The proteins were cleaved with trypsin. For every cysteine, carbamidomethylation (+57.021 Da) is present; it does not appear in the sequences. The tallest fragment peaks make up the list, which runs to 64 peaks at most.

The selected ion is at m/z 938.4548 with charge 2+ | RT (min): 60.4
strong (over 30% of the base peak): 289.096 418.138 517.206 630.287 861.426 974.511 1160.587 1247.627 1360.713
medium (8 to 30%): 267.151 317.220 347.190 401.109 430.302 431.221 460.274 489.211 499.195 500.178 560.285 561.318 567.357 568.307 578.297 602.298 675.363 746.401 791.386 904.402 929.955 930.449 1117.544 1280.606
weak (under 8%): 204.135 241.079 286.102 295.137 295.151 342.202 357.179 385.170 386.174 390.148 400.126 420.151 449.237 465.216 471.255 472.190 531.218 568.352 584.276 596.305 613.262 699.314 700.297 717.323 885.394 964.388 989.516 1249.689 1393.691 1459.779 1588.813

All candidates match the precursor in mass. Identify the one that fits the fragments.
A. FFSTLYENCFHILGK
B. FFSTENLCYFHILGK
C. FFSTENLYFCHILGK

Option A: FFSTLYENCFHILGK.

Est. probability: 99%
Assigned peaks: y10 = 1280.606; prec-NH3^2+i = 930.449; y9 = 1117.544; a2 = 267.151; y4 = 430.302; y3 = 317.220; prec-NH3^2 = 929.955; y5 = 567.357; y13^2 = 791.386; b5-H2O = 578.297; y2 = 204.135; b4-H2O = 465.216; b5 = 596.305; y11 = 1393.691